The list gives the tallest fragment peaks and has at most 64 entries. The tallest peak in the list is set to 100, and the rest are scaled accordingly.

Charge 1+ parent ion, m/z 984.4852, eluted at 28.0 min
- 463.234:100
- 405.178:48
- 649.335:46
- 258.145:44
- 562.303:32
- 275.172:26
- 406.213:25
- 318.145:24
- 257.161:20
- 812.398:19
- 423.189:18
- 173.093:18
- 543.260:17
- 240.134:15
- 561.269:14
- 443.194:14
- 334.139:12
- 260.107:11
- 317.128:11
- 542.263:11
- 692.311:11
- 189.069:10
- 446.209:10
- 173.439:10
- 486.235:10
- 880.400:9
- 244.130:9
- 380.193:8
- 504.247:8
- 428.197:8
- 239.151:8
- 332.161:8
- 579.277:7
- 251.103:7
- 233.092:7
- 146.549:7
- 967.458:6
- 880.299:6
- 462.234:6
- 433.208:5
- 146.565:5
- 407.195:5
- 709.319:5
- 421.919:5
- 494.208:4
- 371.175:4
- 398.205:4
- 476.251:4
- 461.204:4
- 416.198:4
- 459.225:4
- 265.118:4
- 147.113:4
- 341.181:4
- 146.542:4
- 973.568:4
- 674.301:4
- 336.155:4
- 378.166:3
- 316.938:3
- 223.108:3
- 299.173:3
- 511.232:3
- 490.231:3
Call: ATYSVGMQK
Match confidence: 99%
Alternative assignments: none close
Chemical formula: C42H69N11O14S
Calculated mass: 983.4746 Da
Precursor mass error: +3.4 ppm
Bond coverage: 7 of 8
Order not shown by the fragments: A1-T2
Fragment ions:
mz,ion
147.11,y_1
173.09,b_2
189.07,GM internal
223.11,YS-CO internal
233.09,YS-H2O internal
244.13,SVG internal
251.10,YS internal
257.16,y_2-H2O
260.11,MQ internal
265.12,TY internal
275.17,y_2
317.13,GMQ internal
336.16,b_3
405.18,b_4-H2O
406.21,y_3
407.20,YSVG internal
416.20,VGMQ internal
423.19,b_4
446.21,y_4-NH3
463.23,y_4
504.25,b_5-H2O
561.27,b_6-H2O
562.30,y_5
579.28,b_6
649.34,y_6
692.31,b_7-H2O
812.40,y_7
967.46,precursor-NH3

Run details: The sample under study is from Homo sapiens. Prep note: protease digestion skipped. Mass spectrometer used: Orbitrap Fusion.